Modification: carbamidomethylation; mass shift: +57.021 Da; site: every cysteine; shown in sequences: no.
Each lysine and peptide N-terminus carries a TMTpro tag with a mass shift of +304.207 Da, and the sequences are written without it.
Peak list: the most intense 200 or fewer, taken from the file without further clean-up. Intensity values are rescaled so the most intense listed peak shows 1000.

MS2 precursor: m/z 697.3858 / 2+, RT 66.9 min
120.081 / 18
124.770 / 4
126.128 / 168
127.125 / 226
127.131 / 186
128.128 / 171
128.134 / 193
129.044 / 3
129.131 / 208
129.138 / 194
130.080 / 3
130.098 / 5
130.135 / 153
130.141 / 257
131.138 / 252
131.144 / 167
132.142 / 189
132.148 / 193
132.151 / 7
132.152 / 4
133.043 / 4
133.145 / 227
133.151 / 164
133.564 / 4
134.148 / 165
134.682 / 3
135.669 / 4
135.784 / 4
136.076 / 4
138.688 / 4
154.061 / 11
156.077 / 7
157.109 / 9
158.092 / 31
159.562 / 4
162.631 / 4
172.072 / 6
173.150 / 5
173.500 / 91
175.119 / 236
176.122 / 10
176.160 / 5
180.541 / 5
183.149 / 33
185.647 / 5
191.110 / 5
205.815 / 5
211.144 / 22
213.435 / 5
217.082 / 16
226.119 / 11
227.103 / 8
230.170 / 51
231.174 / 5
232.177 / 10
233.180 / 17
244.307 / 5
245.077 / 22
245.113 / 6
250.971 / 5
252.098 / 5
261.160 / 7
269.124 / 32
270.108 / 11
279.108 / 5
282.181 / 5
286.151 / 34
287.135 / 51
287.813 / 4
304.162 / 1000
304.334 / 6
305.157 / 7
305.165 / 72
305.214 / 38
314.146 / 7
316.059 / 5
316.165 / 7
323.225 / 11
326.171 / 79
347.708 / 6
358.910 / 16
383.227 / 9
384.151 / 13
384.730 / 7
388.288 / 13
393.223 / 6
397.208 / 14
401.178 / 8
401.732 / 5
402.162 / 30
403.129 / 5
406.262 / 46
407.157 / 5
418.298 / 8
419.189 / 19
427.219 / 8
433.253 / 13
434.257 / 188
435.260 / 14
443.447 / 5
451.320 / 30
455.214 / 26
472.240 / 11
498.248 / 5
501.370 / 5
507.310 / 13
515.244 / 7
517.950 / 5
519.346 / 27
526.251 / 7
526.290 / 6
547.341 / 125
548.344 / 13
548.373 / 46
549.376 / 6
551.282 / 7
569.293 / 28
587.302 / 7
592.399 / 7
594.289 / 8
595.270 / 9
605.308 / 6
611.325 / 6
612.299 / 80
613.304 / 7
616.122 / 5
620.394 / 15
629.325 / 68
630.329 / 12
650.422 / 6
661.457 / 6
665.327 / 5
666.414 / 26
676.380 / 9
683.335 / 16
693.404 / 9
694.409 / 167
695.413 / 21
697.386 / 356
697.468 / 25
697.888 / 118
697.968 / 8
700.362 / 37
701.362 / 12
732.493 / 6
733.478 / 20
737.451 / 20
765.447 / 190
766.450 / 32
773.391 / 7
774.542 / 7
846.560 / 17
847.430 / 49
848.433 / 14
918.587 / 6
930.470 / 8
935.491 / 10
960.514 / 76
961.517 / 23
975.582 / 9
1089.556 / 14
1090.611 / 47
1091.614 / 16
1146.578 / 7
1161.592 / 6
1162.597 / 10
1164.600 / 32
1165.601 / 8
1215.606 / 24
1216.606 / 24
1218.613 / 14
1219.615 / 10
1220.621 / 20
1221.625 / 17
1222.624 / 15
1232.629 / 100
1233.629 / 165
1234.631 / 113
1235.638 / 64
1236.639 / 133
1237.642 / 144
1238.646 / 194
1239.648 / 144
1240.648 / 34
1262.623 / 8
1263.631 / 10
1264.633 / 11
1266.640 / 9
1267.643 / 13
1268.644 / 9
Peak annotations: 175.119 y1+ +R; 304.162 y2+ +E; 419.189 y3+ +D; 629.325 y5+ +PL; 700.362 y6+ +A; 847.430 y7+ +F; 960.514 y8+ +I; 434.257 b1+ +E; 547.341 b2+ +I; 694.409 b3+ +F; 765.447 b4+ +A; 975.582 b6+ +PL; 1090.611 b7+ +D; 157.109 y1-H2O+; 158.092 y1-NH3+; 286.151 y2-H2O+; 287.135 y2-NH3+; 401.178 y3-H2O+; 402.162 y3-NH3+; 515.244 y4-NH3+; 612.299 y5-NH3+; 683.335 y6-NH3+; 406.262 a1+; 519.346 a2+; 666.414 a3+; 737.451 a4+; 697.386 parent++; 183.149 int(PL-CO); 211.144 int(PL); 217.082 int(DE-CO); 245.077 int(DE); 261.160 int(IF); 282.181 int(APL); 316.165 int(FAP); 326.171 int(PLD); 397.208 int(APLD); 455.214 int(PLDE); 120.081 immonium F; 305.214 intact tag; 126.128 reporter ion; 127.125 reporter ion; 127.131 reporter ion; 128.128 reporter ion; 128.134 reporter ion; 129.131 reporter ion; 129.138 reporter ion; 130.135 reporter ion; 130.141 reporter ion; 131.138 reporter ion; 131.144 reporter ion; 132.142 reporter ion; 132.148 reporter ion; 132.151 reporter ion; 132.152 reporter ion; 133.145 reporter ion; 133.151 reporter ion; 134.148 reporter ion; 176.122 y1+ isotope; 305.165 y2+ isotope; 435.260 b1+ isotope; 548.344 b2+ isotope; 613.304 y5-NH3+ isotope; 630.329 y5+ isotope; 695.413 b3+ isotope; 697.888 parent++ isotope; 701.362 y6+ isotope; 766.450 b4+ isotope; 848.433 y7+ isotope; 961.517 y8+ isotope; 1091.614 b7+ isotope
Likeliest peptide: EIFAPLDER
Probability correct: 99%
Share of listed intensity explained: 75%
Backbone bonds with an ion: 7 of 8
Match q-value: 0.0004
Source protein: Syntaxin-binding protein 6 (Stxbp6, A0A8I6AIW8)
Neutral mass: 1392.757 Da
Order taken from the database: P5-L6

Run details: Sample origin: Rattus norvegicus. Digest: trypsin. Fragment spectra were generated by HCD and measured on Orbitrap Fusion.